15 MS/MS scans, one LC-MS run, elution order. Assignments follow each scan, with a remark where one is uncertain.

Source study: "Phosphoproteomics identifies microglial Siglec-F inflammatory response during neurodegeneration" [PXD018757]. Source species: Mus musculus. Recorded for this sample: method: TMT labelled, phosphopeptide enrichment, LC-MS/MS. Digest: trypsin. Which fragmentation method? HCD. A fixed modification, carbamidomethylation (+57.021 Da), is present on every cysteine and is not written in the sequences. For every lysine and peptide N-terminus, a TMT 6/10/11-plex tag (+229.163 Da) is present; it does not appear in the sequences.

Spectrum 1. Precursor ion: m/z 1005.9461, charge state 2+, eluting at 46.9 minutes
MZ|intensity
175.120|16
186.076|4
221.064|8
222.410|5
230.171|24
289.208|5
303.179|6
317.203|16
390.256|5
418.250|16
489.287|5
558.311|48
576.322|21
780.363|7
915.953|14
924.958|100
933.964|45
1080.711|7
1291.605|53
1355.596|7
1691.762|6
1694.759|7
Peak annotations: 175.12 is y1, 317.20 is b1, 418.25 is b2, 489.29 is b3, 576.32 is b4, 780.36 is y8-CH4SO, 558.31 is b4-H2O, 289.21 is a1, 390.26 is a2, 230.17 is whole tag
Proposed sequence: STASPS(ph)NNVYSGGSM(ox)AR (confidence 25%); STAS(ph)PSNNVYSGGSM(ox)AR (confidence 20%); STASPSNNVYS(ph)GGSM(ox)AR (confidence 15%); STASPSNNVYSGGS(ph)M(ox)AR (confidence 15%)
Positional isomers that this scan does not fully resolve.

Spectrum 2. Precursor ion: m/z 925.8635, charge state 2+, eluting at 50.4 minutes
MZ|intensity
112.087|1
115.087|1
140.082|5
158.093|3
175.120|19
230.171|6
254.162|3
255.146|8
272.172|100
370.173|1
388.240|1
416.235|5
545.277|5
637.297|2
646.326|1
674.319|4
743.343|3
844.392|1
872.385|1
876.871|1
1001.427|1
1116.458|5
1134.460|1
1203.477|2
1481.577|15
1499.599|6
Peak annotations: 175.12 is y1, 272.17 is y2, 637.30 is y5, 416.24 is b2, 545.28 is b3, 674.32 is b4, 158.09 is y1-NH3, 254.16 is y2-H2O, 255.15 is y2-NH3, 370.17 is y3-NH3, 743.34 is b5-H3PO4, 872.39 is b6-H3PO4, 1001.43 is b7-H3PO4, 1116.46 is b8-H3PO4, 1203.48 is b9-H3PO4, 1481.58 is b11-H3PO4, 388.24 is a2, 646.33 is a4, 876.87 is precursor-H3PO4++, 112.09 is immonium R-NH3, 230.17 is whole tag
Proposed sequence: GEEES(ph)EEDSYDPR (confidence 99%)
Molecular formula: C69[13C]4H109N17[15N]O36P | Calculated monoisotopic mass: 1849.7094 Da | Bonds covered: 6 of 12 | Residues whose order the peaks leave open: G1-E2, S5-D8, S9-D11

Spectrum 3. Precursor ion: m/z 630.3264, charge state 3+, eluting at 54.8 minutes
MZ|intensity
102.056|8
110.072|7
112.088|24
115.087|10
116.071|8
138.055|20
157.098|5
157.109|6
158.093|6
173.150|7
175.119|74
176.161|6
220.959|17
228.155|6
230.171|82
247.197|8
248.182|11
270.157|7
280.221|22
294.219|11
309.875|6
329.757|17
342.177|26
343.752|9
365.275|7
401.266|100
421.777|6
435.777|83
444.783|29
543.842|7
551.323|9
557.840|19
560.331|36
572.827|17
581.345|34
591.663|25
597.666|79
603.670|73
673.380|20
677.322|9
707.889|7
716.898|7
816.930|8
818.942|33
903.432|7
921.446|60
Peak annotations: 175.12 is y1, 677.32 is y7, 921.45 is y9, 294.22 is b1++, 343.75 is b2++, 401.27 is b3++, 157.11 is y1-H2O, 158.09 is y1-NH3, 342.18 is y3-NH3, 903.43 is y9-H2O, 435.78 is b4-H3PO4++, 557.84 is b6-H3PO4++, 673.38 is b9-H3PO4++, 716.90 is b10-H3PO4++, 597.67 is precursor-H3PO4+++, 112.09 is immonium R-NH3, 230.17 is whole tag
Proposed sequence: KVDS(ph)PFSSGSPSR (confidence 99%)
Molecular formula: C73[13C]8H132N19[15N]2O28P | Calculated monoisotopic mass: 1887.9497 Da | Bonds covered: 6 of 12 | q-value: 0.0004 | Residues whose order the peaks leave open: P5-F6, S7-S12

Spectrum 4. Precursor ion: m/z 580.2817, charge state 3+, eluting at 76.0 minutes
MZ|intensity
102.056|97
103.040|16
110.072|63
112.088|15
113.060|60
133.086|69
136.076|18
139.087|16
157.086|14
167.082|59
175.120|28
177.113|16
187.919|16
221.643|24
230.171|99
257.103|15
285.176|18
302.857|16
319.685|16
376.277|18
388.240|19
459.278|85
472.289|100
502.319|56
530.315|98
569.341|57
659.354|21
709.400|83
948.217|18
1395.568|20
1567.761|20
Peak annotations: 175.12 is y1, 472.29 is y4, 569.34 is y5, 285.18 is y5++, 388.24 is b2, 459.28 is b3, 530.32 is b4, 659.35 is b5, 319.69 is y6-H3PO4++, 709.40 is y7-H3PO4, 502.32 is a4, 102.06 is immonium E, 112.09 is immonium R-NH3, 230.17 is whole tag
Proposed sequence: ASAAEGSEAS(ph)PPSLR (confidence 99%)
Molecular formula: C66[13C]4H117N19[15N]O29P | Calculated monoisotopic mass: 1737.8137 Da | Bonds covered: 7 of 14 | Residues whose order the peaks leave open: A1-S2, G6-S10, P12-L14

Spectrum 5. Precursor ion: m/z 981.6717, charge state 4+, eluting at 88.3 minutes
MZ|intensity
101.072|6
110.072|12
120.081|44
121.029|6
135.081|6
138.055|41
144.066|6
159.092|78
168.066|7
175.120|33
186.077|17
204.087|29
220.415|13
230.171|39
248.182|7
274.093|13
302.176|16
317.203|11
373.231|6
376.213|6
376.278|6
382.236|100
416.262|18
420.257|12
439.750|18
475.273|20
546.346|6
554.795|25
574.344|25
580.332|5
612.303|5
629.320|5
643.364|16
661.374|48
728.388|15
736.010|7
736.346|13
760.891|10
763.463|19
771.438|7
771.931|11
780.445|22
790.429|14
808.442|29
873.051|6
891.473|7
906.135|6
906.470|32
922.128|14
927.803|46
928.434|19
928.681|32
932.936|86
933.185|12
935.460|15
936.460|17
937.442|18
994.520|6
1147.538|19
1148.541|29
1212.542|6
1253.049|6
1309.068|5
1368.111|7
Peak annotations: 175.12 is y1, 763.46 is y5, 382.24 is y5++, 439.75 is y6++, 554.80 is y8++, 612.30 is y9++, 317.20 is b1, 475.27 is b3, 574.34 is b4, 661.37 is b5, 808.44 is b6, 994.52 is b7, 373.23 is y5-H2O++, 643.36 is b5-H2O, 790.43 is b6-H2O, 546.35 is a4, 780.45 is a6, 101.07 is immonium Q, 120.08 is immonium F, 159.09 is immonium W, 230.17 is whole tag
Proposed sequence: STGVSFWT(ph)QDS(ph)DENEQERQSDTEDGSSKR (confidence 35%); STGVSFWTQDS(ph)DENEQERQS(ph)DTEDGSSKR (confidence 30%); STGVSFWT(ph)QDSDENEQERQS(ph)DTEDGSSKR (confidence 25%)
Positional isomers that this scan does not fully resolve.

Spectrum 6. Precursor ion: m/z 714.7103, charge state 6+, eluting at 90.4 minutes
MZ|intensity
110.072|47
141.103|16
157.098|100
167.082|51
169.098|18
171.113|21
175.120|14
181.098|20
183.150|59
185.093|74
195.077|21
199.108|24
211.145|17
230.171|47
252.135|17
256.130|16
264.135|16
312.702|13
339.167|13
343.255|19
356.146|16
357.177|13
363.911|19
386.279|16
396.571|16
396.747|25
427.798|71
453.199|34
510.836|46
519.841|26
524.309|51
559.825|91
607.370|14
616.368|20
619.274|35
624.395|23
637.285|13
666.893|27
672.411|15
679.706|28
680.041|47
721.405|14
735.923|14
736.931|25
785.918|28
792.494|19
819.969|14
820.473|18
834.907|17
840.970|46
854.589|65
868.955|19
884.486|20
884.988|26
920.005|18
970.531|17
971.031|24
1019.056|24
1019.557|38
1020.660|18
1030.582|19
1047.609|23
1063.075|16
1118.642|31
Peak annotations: 175.12 is y1, 624.40 is y5, 312.70 is y5++, 792.49 is y7, 396.75 is y7++, 1047.61 is y10, 524.31 is y10++, 1118.64 is y11, 559.83 is y11++, 616.37 is y12++, 666.89 is y13++, 840.97 is y16++, 884.49 is y17++, 920.01 is y18++, 970.53 is y19++, 1019.06 is y20++, 679.71 is y20+++, 343.26 is b1, 386.28 is b3++, 834.91 is b10++, 607.37 is y5-NH3, 1030.58 is y10-NH3, 854.59 is b4-H3PO4, 427.80 is b4-H3PO4++, 721.41 is b9-H3PO4++, 785.92 is b10-H3PO4++, 141.10 is internal AP-CO, 157.10 is internal PS-CO, 167.08 is internal PS-H2O, 169.10 is internal AP, 171.11 is internal PT-CO, 181.10 is internal PT-H2O, 183.15 is internal PL-CO, 185.09 is internal PS, 199.11 is internal PT, 211.15 is internal PL, 256.13 is internal ASP, 356.15 is internal PEE, 357.18 is internal SPTA, 453.20 is internal PPEE, 637.29 is internal PPEEPS, 110.07 is immonium H, 230.17 is whole tag, 680.04 is y20+++ 13C, 884.99 is y17++ 13C, 971.03 is y19++ 13C, 1019.56 is y20++ 13C
Proposed sequence: IAKT(ph)PS(ph)PPEEPSPLPSPTASPNHTLAPASPAPVRPR (confidence 55%); IAKT(ph)PSPPEEPSPLPS(ph)PTASPNHTLAPASPAPVRPR (confidence 20%); IAKT(ph)PSPPEEPS(ph)PLPSPTASPNHTLAPASPAPVRPR (confidence 15%)
Positional isomers that this scan does not fully resolve.

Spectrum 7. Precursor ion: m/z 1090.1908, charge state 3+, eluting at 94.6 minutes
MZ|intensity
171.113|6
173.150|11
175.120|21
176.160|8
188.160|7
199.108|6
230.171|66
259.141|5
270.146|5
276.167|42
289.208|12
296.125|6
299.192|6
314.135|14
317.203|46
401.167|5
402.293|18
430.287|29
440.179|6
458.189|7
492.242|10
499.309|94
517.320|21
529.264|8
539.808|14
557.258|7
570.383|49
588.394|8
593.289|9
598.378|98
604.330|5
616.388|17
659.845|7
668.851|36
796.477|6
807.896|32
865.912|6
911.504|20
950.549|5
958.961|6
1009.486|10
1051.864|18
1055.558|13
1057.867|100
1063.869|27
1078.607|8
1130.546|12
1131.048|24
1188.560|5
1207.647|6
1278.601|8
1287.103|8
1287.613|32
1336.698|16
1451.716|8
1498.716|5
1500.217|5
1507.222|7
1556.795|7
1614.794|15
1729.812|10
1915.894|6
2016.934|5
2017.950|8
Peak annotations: 175.12 is y1, 276.17 is y2, 492.24 is y4, 593.29 is y5, 950.55 is y6, 1078.61 is y7, 539.81 is y7++, 1207.65 is y8, 604.33 is y8++, 1336.70 is y9, 668.85 is y9++, 1451.72 is y10, 1614.79 is y11, 807.90 is y11++, 1729.81 is y12, 1130.55 is y18++, 317.20 is b1, 430.29 is b2, 517.32 is b3, 616.39 is b4, 1009.49 is b7, 259.14 is y2-NH3, 659.85 is y9-H2O++, 499.31 is b3-H2O, 598.38 is b4-H2O, 796.48 is b6-H3PO4, 911.50 is b7-H3PO4, 1055.56 is b9-H3PO4, 1556.80 is b14-H3PO4, 289.21 is a1, 402.29 is a2, 588.39 is a4, 230.17 is whole tag, 1131.05 is y18++ 13C
Proposed sequence: SLSVPT(ph)DSGVTSVDYDEEQKTSETR (confidence 98%)
Molecular formula: C128[13C]8H221N32[15N]2O56P | Calculated monoisotopic mass: 3267.5437 Da | Bonds covered: 16 of 24 | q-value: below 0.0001 | Residues whose order the peaks leave open: P5-D7, S8-V13, S22-E23

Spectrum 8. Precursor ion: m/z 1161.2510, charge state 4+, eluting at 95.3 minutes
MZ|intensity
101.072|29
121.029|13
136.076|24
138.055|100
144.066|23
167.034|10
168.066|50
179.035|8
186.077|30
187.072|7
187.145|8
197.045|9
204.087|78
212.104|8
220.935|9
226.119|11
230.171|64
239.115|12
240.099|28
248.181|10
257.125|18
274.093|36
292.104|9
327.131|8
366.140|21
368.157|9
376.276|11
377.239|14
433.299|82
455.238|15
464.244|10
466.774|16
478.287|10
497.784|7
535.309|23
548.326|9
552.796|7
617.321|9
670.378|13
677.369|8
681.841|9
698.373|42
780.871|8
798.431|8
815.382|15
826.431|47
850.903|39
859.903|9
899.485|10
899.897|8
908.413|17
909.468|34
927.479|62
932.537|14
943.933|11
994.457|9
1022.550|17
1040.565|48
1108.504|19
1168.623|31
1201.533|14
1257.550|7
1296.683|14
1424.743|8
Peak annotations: 376.28 is y1, 433.30 is y2, 548.33 is y3, 677.37 is y4, 932.54 is y6, 466.77 is y6++, 552.80 is y8++, 617.32 is y9++, 681.84 is y10++, 377.24 is b1, 478.29 is b2, 535.31 is b3, 698.37 is b4, 826.43 is b5, 927.48 is b6, 1040.57 is b7, 1168.62 is b8, 1296.68 is b9, 1424.74 is b10, 780.87 is y12-H3PO4++, 899.90 is y14-H3PO4++, 909.47 is b6-H2O, 1022.55 is b7-H2O, 670.38 is a4, 798.43 is a5, 899.49 is a6, 187.07 is internal EG, 257.13 is internal QQ, 101.07 is immonium Q, 136.08 is immonium Y, 230.17 is whole tag
Proposed sequence: FTGYQTIQQQSSSETEGEGGNTADAS(ph)S(ph)EEEGDRVEDGK (confidence 15%); FTGYQTIQQQSS(ph)SETEGEGGNTADASS(ph)EEEGDRVEDGK (confidence 15%); FTGYQTIQQQSSS(ph)ETEGEGGNTADASS(ph)EEEGDRVEDGK (confidence 15%); FTGYQTIQQQS(ph)SSETEGEGGNTADASS(ph)EEEGDRVEDGK (confidence 10%)
Positional isomers that this scan does not fully resolve.

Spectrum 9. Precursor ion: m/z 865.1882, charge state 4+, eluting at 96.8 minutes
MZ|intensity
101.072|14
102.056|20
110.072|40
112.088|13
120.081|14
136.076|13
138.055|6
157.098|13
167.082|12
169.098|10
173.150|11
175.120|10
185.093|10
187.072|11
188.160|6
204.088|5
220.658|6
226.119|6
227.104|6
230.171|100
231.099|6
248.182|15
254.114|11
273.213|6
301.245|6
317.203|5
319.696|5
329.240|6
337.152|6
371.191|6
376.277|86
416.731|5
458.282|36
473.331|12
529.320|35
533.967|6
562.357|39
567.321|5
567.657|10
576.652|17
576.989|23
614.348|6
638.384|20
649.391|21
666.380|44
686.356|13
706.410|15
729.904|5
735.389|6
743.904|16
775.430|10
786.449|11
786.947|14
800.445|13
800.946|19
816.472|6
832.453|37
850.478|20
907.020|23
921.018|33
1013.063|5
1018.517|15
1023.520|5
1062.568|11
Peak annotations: 376.28 is y1, 562.36 is y2, 649.39 is y3, 706.41 is y4, 329.24 is b1, 458.28 is b2, 529.32 is b3, 666.38 is b4, 743.90 is b11++, 800.45 is b12++, 533.97 is b12+++, 576.65 is b13+++, 921.02 is b14++, 614.35 is b14+++, 1013.06 is b16++, 775.43 is y5-H3PO4, 832.45 is y6-H3PO4, 416.73 is y6-H3PO4++, 1018.52 is y8-H3PO4, 735.39 is b11-NH3++, 301.25 is a1, 638.38 is a4, 157.10 is internal PS-CO, 167.08 is internal PS-H2O, 185.09 is internal PS, 187.07 is internal EG, 227.10 is internal PE, 231.10 is internal TE, 101.07 is immonium Q, 102.06 is immonium E, 110.07 is immonium H, 112.09 is immonium R-NH3, 230.17 is whole tag, 576.99 is b13+++ 13C, 800.95 is b12++ 13C
Proposed sequence: VEAHPENNRPIIQIPSSTEGEGS(ph)GSWK (confidence 99%)
Molecular formula: C141[13C]8H236N39[15N]2O51P | Calculated monoisotopic mass: 3456.7081 Da | Bonds covered: 13 of 26 | Residues whose order the peaks leave open: P5-I11, P15-S16, S17-S23

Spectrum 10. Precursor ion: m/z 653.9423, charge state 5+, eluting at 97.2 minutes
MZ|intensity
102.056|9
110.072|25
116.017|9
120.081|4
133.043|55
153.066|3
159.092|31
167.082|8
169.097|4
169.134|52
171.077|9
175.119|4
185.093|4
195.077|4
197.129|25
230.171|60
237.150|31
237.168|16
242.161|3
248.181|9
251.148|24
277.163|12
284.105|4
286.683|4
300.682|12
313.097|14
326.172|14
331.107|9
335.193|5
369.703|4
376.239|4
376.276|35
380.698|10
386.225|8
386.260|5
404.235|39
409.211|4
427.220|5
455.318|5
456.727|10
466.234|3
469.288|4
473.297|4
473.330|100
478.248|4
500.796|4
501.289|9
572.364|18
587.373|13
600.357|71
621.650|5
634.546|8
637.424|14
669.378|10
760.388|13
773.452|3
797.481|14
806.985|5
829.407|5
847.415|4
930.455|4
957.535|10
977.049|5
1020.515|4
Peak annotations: 376.28 is y1, 473.33 is y2, 237.17 is y2++, 587.37 is y3, 773.45 is y4, 957.54 is y6, 404.24 is b2, 501.29 is b3, 600.36 is b4, 760.39 is b5, 847.42 is b6, 455.32 is y2-H2O, 797.48 is y10-H3PO4++, 977.05 is y13-H3PO4++, 386.23 is b2-H2O, 829.41 is b6-H2O, 930.46 is b7-H2O, 376.24 is a2, 473.30 is a3, 572.36 is a4, 167.08 is internal SP-H2O, 169.10 is internal AP, 169.13 is internal PV-CO, 185.09 is internal SP, 197.13 is internal PV, 326.17 is internal PVE, 427.22 is internal PVET, 102.06 is immonium E, 133.04 is immonium C(cam), 159.09 is immonium W, 230.17 is whole tag
Proposed sequence: SSPVCSTAPVETEPKLS(ph)PSWNPK (confidence 98%)
Molecular formula: C133[13C]12H233N31[15N]3O46PS | Calculated monoisotopic mass: 3264.6710 Da | Bonds covered: 10 of 22 | Residues whose order the peaks leave open: S1-S2, T7-S17, P18-S19

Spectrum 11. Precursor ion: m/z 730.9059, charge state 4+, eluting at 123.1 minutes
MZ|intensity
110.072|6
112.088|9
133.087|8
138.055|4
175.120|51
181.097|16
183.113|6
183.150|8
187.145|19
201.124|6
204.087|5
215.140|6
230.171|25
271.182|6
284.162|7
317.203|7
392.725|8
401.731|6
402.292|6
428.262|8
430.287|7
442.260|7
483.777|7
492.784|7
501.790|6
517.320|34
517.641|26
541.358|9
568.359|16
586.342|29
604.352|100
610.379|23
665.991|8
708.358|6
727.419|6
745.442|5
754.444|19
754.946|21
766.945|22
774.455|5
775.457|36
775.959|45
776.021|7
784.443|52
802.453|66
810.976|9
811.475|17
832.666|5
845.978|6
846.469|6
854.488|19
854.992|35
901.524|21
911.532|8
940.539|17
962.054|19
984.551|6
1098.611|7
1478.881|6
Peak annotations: 175.12 is y1, 541.36 is y4, 271.18 is y4++, 708.36 is y5, 317.20 is b1, 430.29 is b2, 517.32 is b3, 604.35 is b4, 802.45 is b6, 901.52 is b7, 610.38 is y5-H3PO4, 775.46 is y12-H3PO4++, 810.98 is y13-H3PO4++, 854.49 is y14-H3PO4++, 586.34 is b4-H2O, 784.44 is b6-H2O, 984.55 is b8-H2O, 1098.61 is b18-NH3++, 402.29 is a2, 774.46 is a6, 183.11 is internal LS-H2O, 187.15 is internal TL-CO, 201.12 is internal LS, 215.14 is internal TL, 112.09 is immonium R-NH3, 230.17 is whole tag, 775.96 is y12-H3PO4++ 13C, 811.48 is y13-H3PO4++ 13C, 854.99 is y14-H3PO4++ 13C
Proposed sequence: SLSSPTVTLSAPLEGAKDS(ph)PIRR (confidence 99%)
Molecular formula: C118[13C]8H217N32[15N]2O42P | Calculated monoisotopic mass: 2919.5836 Da | Bonds covered: 9 of 22 | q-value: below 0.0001 | Residues whose order the peaks leave open: P5-T6, T8-D18, P20-R22

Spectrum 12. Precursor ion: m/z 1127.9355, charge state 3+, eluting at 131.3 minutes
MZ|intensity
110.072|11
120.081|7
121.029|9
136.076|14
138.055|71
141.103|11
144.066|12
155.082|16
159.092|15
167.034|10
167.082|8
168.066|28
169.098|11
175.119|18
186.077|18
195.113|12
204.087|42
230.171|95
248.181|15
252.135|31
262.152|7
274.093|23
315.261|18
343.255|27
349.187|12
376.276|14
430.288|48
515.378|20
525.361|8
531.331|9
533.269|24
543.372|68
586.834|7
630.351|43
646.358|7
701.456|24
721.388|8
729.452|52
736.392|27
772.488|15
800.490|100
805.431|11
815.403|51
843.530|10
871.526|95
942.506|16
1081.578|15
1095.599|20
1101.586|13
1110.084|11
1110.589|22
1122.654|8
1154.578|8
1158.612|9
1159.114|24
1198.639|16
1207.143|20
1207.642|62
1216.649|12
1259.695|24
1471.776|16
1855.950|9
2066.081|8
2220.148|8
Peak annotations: 175.12 is y1, 262.15 is y2, 349.19 is y3, 533.27 is y5, 815.40 is y9, 586.83 is y10++, 1259.70 is y11, 630.35 is y11++, 1471.78 is y13, 736.39 is y13++, 343.26 is b1, 430.29 is b2, 543.37 is b3, 729.45 is b4, 800.49 is b5, 871.53 is b6, 1122.65 is b9, 1081.58 is y21-H3PO4++, 1110.08 is y22-H3PO4++, 1158.61 is y23-H3PO4++, 1207.14 is y24-H3PO4++, 525.36 is b3-H2O, 315.26 is a1, 515.38 is a3, 701.46 is a4, 843.53 is a6, 141.10 is internal AP-CO, 155.08 is internal PG, 169.10 is internal AP, 195.11 is internal PP, 252.14 is internal PPG, 159.09 is immonium W, 230.17 is whole tag, 1110.59 is y22-H3PO4++ 13C, 1159.11 is y23-H3PO4++ 13C
Proposed sequence: LSLWAAPPGPPLSGGLS(ph)PDSKPGGAPSSSR (confidence 80%); LSLWAAPPGPPLS(ph)GGLSPDSKPGGAPSSSR (confidence 15%)
Positional isomers that this scan does not fully resolve.

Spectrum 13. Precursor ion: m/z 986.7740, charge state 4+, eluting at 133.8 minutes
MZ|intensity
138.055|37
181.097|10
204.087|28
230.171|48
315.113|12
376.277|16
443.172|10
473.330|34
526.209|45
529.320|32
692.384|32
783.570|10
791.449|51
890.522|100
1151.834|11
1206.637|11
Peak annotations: 376.28 is y1, 473.33 is y2, 1206.64 is y18++, 529.32 is b3, 692.38 is b4, 791.45 is b5, 890.52 is b6, 315.11 is internal PGC, 443.17 is internal PGCQ, 230.17 is whole tag
Proposed sequence: LADYVVPGCQTVLS(ph)PTASEPDTTLTKTSPK (confidence 20%); LADYVVPGCQTVLSPTASEPDTTLTKTS(ph)PK (confidence 15%); LADYVVPGCQTVLSPTAS(ph)EPDTTLTKTSPK (confidence 5%)
Positional isomers that this scan does not fully resolve.

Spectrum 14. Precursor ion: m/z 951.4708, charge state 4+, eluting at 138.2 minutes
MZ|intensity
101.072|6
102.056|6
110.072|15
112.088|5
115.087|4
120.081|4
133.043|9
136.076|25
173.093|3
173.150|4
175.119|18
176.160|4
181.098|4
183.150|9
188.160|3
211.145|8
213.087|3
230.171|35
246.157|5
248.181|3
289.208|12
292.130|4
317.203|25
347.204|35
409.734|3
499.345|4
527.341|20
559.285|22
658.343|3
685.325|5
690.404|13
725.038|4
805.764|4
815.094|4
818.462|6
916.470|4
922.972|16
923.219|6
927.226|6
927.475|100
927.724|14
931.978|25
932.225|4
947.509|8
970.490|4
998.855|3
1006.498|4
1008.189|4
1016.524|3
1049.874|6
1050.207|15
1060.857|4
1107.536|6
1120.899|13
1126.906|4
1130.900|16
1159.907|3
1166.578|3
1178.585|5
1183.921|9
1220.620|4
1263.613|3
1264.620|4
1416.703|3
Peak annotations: 175.12 is y1, 246.16 is y2, 347.20 is y3, 559.29 is y5, 317.20 is b1, 527.34 is b3, 690.40 is b4, 818.46 is b5, 947.51 is b6, 1107.54 is b7, 1220.62 is b8, 685.33 is y7-H3PO4, 1263.61 is y13-H3PO4, 289.21 is a1, 499.35 is a3, 101.07 is immonium Q, 102.06 is immonium E, 110.07 is immonium H, 112.09 is immonium R-NH3, 133.04 is immonium C(cam), 136.08 is immonium Y, 230.17 is whole tag, 1264.62 is y13-H3PO4 13C
Proposed sequence: SPLYQECLLAEAEGRPLREPGSSHLGS(ph)PDTAR (confidence 85%)
Molecular formula: C156[13C]4H258N46[15N]O56PS | Calculated monoisotopic mass: 3801.8348 Da | Bonds covered: 11 of 31 | Residues whose order the peaks leave open: P2-L3, L9-S27, P28-D29

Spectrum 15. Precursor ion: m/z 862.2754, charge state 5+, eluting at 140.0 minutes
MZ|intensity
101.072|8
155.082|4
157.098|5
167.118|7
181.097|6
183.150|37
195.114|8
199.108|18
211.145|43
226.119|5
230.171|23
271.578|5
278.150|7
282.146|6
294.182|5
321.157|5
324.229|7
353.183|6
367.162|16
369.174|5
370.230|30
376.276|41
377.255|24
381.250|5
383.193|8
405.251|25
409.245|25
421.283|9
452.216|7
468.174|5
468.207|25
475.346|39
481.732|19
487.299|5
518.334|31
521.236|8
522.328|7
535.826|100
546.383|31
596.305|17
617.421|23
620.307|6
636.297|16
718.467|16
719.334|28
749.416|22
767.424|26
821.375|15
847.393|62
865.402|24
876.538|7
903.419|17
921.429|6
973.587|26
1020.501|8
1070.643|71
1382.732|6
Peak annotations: 376.28 is y1, 475.35 is y2, 546.38 is y3, 617.42 is y4, 718.47 is y5, 876.54 is y7, 973.59 is y8, 487.30 is y8++, 1070.64 is y9, 535.83 is y9++, 468.21 is b2, 636.30 is b4, 865.40 is b6, 1382.73 is b11, 370.23 is b2-H3PO4, 719.33 is b5-H2O, 767.42 is b6-H3PO4, 847.39 is b6-H2O, 155.08 is internal PG, 157.10 is internal VG, 167.12 is internal PP-CO, 181.10 is internal TP-H2O, 183.15 is internal PL-CO, 195.11 is internal PP, 199.11 is internal TP, 211.15 is internal PL, 226.12 is internal QP, 282.15 is internal PPS, 324.23 is internal PLL, 353.18 is internal TPGP, 367.16 is internal PGPD, 383.19 is internal PPST, 405.25 is internal PPPL, 409.25 is internal PTPL, 421.28 is internal PPLL, 518.33 is internal PPPLL, 522.33 is internal PTPLL, 101.07 is immonium Q, 230.17 is whole tag
Proposed sequence: AS(ph)PATQPPPLLPPSTPGPDATVVGSAPTPLLPPSATAAVK (confidence 90%)
Molecular formula: C187[13C]8H319N44[15N]2O60P | Calculated monoisotopic mass: 4306.3271 Da | Bonds covered: 12 of 39 | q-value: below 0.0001 | Residues whose order the peaks leave open: A1-S2, P3-A4, T5-Q6, P7-L11, P12-L31, S34-A35